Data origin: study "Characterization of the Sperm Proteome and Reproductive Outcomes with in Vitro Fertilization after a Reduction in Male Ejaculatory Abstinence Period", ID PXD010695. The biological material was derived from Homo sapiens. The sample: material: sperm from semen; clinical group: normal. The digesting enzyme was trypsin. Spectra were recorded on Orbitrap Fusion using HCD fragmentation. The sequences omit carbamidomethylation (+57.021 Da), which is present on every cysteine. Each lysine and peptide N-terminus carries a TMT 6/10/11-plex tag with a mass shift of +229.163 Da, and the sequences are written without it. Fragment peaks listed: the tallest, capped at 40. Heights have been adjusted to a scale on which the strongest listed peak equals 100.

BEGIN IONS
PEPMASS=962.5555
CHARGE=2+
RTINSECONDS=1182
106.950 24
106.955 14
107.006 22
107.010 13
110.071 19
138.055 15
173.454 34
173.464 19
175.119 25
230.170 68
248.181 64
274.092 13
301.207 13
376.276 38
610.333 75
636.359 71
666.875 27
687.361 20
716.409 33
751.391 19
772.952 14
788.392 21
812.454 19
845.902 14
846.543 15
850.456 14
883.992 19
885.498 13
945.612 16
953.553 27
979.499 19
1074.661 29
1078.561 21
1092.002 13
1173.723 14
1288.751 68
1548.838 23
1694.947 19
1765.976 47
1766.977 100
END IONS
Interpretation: ASTKVEVDMEK - confident, 99%
PTMs: only the fixed ones; Chemical formula: C75[13C]12H149N16[15N]3O26S; Mass error: +0.5 ppm; Share of listed intensity explained: 41%; Bonds covered: 7 of 10; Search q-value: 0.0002; Protein: Vesicle-fusing ATPase (NSF, P46459); Location: 459-469; Observed mass: 1923.096 Da
Marked peaks: [(230.170, "cleaved tag"), (301.207, "b(1)+"), (376.276, "y(1)+"), (636.359, "y(3)+"), (751.391, "y(4)+"), (812.454, "y(10)++"), (846.543, "b(4)+"), (850.456, "y(5)+"), (945.612, "b(5)+"), (953.553, "precursor-H2O++"), (979.499, "y(6)+"), (1074.661, "b(6)+"), (1078.561, "y(7)+"), (1173.723, "b(7)+"), (1288.751, "b(8)+"), (1548.838, "b(10)+")]